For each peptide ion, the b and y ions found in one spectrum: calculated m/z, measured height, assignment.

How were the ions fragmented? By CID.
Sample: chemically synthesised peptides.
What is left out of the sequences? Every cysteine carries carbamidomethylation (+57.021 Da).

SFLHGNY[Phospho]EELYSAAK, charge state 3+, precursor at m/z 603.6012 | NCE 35
-----
218.150  4 y2
235.108  4 b2
243.129  14 b4++
270.145  4 y5++
289.187  6 y3
326.687  7 y6++
348.192  2 b3
376.219  22 y4
391.208  8 y7++
450.176  13 b7++
455.729  10 y8++
485.251  8 b4
514.697  33 b8++
539.282  100 y5
542.272  5 b5
577.244  54 y9++
579.219  77 b9++
634.266  3 y10++
635.761  49 b10++
652.366  46 y6
656.315  5 b6
662.776  5 y11++
717.292  13 b11++
731.306  39 y12++
781.409  39 y7
787.848  27 y13++
796.327  28 b13++
831.845  8 b14++
861.382  8 y14++
899.345  8 b7
910.452  4 y8
1028.387  7 b8
1153.481  2 y9
1157.430  16 b9
1270.514  3 b10
-----

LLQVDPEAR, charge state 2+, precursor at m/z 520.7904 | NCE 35
-----
175.119  2 y1
227.175  18 b2
236.629  6 y4++
246.156  8 y2
294.143  3 y5++
355.234  36 b3
407.706  100 y7++
454.302  20 b4
464.248  11 y8++
472.251  42 y4
569.329  26 b5
587.278  43 y5
686.347  67 y6
795.425  4 b7
814.405  50 y7
866.462  1 b8
927.489  2 y8
-----

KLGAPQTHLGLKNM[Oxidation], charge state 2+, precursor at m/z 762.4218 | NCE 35
-----
280.096  14 y2
370.245  21 b4
408.191  21 y3
465.247  11 y8++
502.288  11 b10++
521.275  7 y4
558.830  21 b11++
578.297  57 y5
595.356  11 b6
613.322  11 y11++
622.877  54 b12++
641.832  50 y12++
679.899  43 b13++
691.381  43 y6
696.404  21 b7
698.374  100 y13++
828.440  14 y7
833.463  25 b8
929.487  14 y8
946.547  43 b9
1003.568  14 b10
1116.652  43 b11
1154.599  57 y10
1225.636  4 y11
1244.747  32 b12
1282.657  14 y12
-----

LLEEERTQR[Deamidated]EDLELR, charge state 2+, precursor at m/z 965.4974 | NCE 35
-----
288.203  22 y2
500.259  1 b8++
530.330  100 y4
645.357  45 y5
658.849  12 y10++
723.371  10 y11++
757.378  4 b12++
770.404  7 b6
774.399  56 y6
787.892  8 y12++
821.900  4 b13++
852.413  4 y13++
871.452  2 b7
931.484  1 y7
999.511  2 b8
1059.543  2 y8
1160.591  2 y9
1285.638  6 b10
1400.665  45 b11
1513.749  1 b12
1642.792  14 b13
1755.876  2 b14
-----

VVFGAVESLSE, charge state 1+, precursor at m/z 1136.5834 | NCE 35
-----
474.271  8 b5
564.251  2 y5
573.340  14 b6
663.320  6 y6
702.382  26 b7
789.414  17 b8
791.378  4 y8
902.498  100 b9
938.447  19 y9
989.530  41 b10
1037.515  4 y10
-----

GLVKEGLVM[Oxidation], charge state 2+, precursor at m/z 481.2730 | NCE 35
-----
166.053  40 y1
171.113  14 b2
265.122  32 y2
270.181  17 b3
378.206  6 y3
396.220  36 y7++
398.276  8 b4
435.227  10 y4
452.762  3 y8++
527.319  14 b5
564.270  18 y5
584.340  6 b6
692.365  60 y6
697.424  39 b7
791.433  56 y7
796.493  100 b8
-----

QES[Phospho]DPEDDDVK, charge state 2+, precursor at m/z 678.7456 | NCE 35
-----
246.181  14 y2
258.108  5 b2
361.208  9 y3
409.182  6 y7++
425.107  46 b3
476.235  23 y4
540.134  16 b4
550.195  5 y9++
591.262  24 y5
614.716  19 y10++
637.187  43 b5
720.305  5 y6
766.229  7 b6
817.357  100 y7
881.256  5 b7
932.384  8 y8
996.283  8 b8
1099.383  5 y9
1111.310  6 b9
1210.378  4 b10
1228.425  1 y10
-----

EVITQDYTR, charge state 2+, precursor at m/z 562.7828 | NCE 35
-----
175.119  11 y1
229.118  17 b2
276.167  20 y2
341.661  2 y5++
342.202  9 b3
392.185  35 y6++
439.230  24 y3
443.250  7 b4
448.727  52 y7++
554.257  80 y4
682.315  52 y5
783.363  100 y6
849.399  4 b7
896.447  37 y7
950.447  4 b8
-----

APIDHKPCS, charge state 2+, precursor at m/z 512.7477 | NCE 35
-----
169.097  7 b2
266.081  12 y2
282.181  7 b3
314.647  7 y5++
363.133  52 y3
372.161  7 y6++
397.208  42 b4
428.703  21 y7++
460.226  54 b8++
477.229  100 y8++
491.228  31 y4
534.267  13 b5
628.287  44 y5
662.362  20 b6
743.314  36 y6
759.415  2 b7
856.398  20 y7
-----

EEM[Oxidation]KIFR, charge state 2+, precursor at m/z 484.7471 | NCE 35
-----
322.187  71 y2
324.157  29 b5++
355.705  100 y5++
420.226  14 y6++
435.271  71 y3
563.366  29 y4
710.402  14 y5
-----